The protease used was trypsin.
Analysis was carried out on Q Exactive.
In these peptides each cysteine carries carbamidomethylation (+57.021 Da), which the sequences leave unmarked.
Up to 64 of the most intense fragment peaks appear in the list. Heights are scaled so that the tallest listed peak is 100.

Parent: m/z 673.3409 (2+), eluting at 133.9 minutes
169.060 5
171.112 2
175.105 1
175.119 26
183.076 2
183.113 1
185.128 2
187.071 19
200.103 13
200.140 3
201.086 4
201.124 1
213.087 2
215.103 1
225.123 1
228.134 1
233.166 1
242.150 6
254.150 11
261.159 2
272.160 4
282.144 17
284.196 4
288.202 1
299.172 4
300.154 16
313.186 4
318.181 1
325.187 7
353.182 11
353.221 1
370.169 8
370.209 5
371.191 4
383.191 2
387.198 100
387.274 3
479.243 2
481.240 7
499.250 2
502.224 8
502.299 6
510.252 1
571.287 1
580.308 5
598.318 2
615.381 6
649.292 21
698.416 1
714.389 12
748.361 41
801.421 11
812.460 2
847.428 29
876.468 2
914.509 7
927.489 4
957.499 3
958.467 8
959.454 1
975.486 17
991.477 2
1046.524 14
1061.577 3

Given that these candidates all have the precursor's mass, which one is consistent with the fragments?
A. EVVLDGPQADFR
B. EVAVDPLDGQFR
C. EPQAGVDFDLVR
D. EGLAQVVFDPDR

Candidate D, EGLAQVVFDPDR. Matched b and y fragment ions: 1 for A, 3 for B, 3 for C and 14 for D.

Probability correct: 0.99
Peaks accounted for: 169.060 (b2-H2O), 171.112 (internal GL), 175.119 (y1), 185.128 (internal LA), 187.071 (b2), 200.103 (internal AQ), 200.140 (internal QV-CO), 213.087 (internal DP), 228.134 (internal QV), 272.160 (a3), 282.144 (b3-H2O), 299.172 (internal AQV), 300.154 (b3), 353.182 (b4-H2O), 370.169 (y3-NH3), 370.209 (internal GLAQ), 371.191 (b4), 387.198 (y3), 479.243 (y8-H2O^2), 481.240 (b5-H2O), 499.250 (b5), 502.224 (y4), 580.308 (y10^2), 598.318 (b6), 649.292 (y5), 748.361 (y6), 847.428 (y7), 958.467 (y8-NH3), 975.486 (y8), 1046.524 (y9)
Looks chimeric with: LQAEVSDADVDNM[+15.9949]LDVLR (3+, m/z 673.66): 242.150 (b2), 288.202 (y2), 313.186 (b3), 387.274 (y3), 502.299 (y4), 615.381 (y5)